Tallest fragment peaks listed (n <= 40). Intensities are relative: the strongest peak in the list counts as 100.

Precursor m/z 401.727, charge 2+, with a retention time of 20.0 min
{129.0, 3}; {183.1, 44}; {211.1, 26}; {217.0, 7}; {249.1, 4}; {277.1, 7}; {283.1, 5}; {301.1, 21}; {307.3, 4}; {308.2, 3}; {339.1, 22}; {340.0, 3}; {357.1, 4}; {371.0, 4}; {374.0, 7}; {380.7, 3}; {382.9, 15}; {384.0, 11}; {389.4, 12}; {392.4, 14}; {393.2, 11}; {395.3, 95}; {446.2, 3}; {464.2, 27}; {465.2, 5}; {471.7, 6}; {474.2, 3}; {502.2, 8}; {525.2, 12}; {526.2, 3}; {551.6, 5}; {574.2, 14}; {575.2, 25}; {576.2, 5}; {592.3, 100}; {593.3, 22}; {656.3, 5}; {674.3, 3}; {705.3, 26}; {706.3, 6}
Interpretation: PLQYPGK
Certainty: very strong, 99%
Modified residues: none
Formula: C38H59N9O10
Explained intensity: 61%
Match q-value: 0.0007
Observed mass: 801.439 Da
Cleavage: one end was not made by the enzyme
Order not shown by the fragments: P5-G6
Explained peaks: y5 at 592.3; a2 at 183.1; y4 at 464.2; y6 at 705.3; b2 at 211.1; y5-NH3 at 575.2; b3 at 339.1; y5+i at 593.3; y3 at 301.1; y5-H2O at 574.2; b4 at 502.2; y6+i at 706.3; b6 at 656.3; y5-NH3+i at 576.2; y3-H2O at 283.1; y4+i at 465.2; y4-H2O at 446.2; a4 at 474.2; y1-H2O at 129.0

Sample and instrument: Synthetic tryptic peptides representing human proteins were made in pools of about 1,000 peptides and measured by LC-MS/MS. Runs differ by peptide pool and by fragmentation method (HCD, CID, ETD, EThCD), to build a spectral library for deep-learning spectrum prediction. Conditions of this sample: run type: standard; material: synthetic tryptic peptide pool. Instrument and fragmentation method: Orbitrap Fusion ETD, CID. Fragment tolerance: 0.5 m/z. Source: synthetic peptides.